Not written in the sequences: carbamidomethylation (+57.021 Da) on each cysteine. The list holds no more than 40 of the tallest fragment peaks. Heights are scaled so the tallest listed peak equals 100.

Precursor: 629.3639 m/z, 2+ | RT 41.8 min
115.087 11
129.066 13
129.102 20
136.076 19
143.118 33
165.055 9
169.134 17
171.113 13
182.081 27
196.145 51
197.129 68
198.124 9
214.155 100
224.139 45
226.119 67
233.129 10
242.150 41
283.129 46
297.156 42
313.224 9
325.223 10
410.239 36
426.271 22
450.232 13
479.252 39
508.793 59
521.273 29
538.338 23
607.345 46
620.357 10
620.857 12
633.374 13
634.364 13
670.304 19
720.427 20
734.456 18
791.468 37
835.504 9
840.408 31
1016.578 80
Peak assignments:
- 136.08: imm. Y
- 169.13: internal PV-CO
- 182.08: y1
- 197.13: internal PV
- 198.12: internal PQ-CO
- 214.16: a2
- 224.14: b2-H2O
- 226.12: internal PQ
- 242.15: b2
- 283.13: y2
- 297.16: internal PQA
- 313.22: internal AIK
- 325.22: internal KPV
- 410.24: internal LPQA
- 426.27: internal KPVT
- 450.23: b4-NH3
- 479.25: y4
- 508.79: y9^2
- 521.27: b5-NH3
- 538.34: internal PQAIK
- 607.35: y5
- 620.36: parent-H2O^2
- 620.86: parent-H2O^2 isotope
- 633.37: b6-H2O
- 720.43: y6
- 791.47: y7
- 1016.58: y9
Candidate: QLPQAIKPVTY
Confidence: 0.99
Lower-ranked matches: none
Molecular formula: C59H96N14O16; Calculated monoisotopic mass: 1256.7129 Da; Precursor error: +0.3 ppm; Stretches of unproven order: Q1-L2, P3-Q4, P8-V9

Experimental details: This sample is of Homo sapiens origin. Fragmentation was carried out by HCD.